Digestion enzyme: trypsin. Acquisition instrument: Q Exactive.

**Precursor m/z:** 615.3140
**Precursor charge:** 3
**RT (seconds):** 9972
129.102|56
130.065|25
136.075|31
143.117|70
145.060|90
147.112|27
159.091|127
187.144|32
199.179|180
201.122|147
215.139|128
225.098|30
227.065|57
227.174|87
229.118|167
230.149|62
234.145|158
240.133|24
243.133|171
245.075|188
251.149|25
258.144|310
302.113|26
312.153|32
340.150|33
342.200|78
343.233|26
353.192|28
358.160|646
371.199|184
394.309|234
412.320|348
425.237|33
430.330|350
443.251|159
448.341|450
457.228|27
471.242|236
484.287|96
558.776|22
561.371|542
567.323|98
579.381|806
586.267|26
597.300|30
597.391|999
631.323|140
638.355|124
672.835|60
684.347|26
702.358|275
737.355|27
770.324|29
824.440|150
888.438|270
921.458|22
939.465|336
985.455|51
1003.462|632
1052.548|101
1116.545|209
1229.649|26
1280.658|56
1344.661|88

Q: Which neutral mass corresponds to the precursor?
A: 1842.920 Da = 3 × (m/z − 1.00728).

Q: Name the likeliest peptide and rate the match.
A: SGIIEDLIDWAM(+15.99)LHSK (99%)

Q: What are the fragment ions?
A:
129.102: y1-H2O
145.060: b2
147.112: y1
159.091: imm(W)
230.149: a3
234.145: y2
240.133: b3-H2O
258.144: b3
340.150: int(IED-H2O)
342.200: int(DLI)
353.192: y3-H2O
358.160: int(IED)
371.199: y3
457.228: int(DLID)
471.242: int(IIED)
484.287: y4
558.776: y9 2+
567.323: y5-CH4SO
631.323: y5
672.835: y11 2+
684.347: y6-H2O
702.358: y6
737.355: y12 2+
824.440: y7-CH4SO
888.438: y7
939.465: y8-CH4SO
985.455: y8-H2O
1003.462: y8
1052.548: y9-CH4SO
1116.545: y9
1280.658: y11-CH4SO
1344.661: y11

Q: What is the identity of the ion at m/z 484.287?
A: The peak at m/z 484.287 comes from y4, that is, the last 4 residues (LHSK), charge 1+.